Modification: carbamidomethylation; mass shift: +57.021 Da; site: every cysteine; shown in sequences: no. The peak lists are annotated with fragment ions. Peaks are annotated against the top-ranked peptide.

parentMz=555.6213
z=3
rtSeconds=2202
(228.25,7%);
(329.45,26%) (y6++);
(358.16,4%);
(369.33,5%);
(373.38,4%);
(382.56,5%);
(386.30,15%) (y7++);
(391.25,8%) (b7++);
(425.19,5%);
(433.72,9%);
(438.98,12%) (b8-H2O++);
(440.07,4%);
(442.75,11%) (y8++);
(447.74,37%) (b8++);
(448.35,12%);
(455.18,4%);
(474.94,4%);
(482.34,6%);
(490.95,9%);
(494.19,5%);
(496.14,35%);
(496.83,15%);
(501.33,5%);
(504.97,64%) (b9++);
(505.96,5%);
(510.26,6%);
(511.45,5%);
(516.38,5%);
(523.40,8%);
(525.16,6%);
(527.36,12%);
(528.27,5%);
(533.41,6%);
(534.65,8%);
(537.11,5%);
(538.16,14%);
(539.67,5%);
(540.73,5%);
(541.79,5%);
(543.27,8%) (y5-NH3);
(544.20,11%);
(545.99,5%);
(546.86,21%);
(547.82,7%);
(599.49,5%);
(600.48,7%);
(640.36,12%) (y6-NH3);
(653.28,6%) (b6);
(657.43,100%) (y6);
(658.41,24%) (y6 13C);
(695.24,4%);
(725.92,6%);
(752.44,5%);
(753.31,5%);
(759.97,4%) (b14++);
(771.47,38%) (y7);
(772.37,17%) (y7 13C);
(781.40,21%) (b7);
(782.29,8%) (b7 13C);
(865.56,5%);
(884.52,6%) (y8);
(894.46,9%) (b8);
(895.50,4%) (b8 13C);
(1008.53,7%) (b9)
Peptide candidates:
- GHLSEEQLNPANVEK [0.90]
Formula: C70H113N21O26 | Monoisotopic mass: 1663.8166 Da | Bond coverage: 5 of 14 | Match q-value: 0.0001

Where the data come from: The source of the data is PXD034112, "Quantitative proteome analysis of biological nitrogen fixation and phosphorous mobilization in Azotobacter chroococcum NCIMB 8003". Protease: trypsin. Peptides were fragmented with CID and the spectra were recorded on Orbitrap Fusion. Fragments were measured at unit resolution, so match them within 0.5 m/z.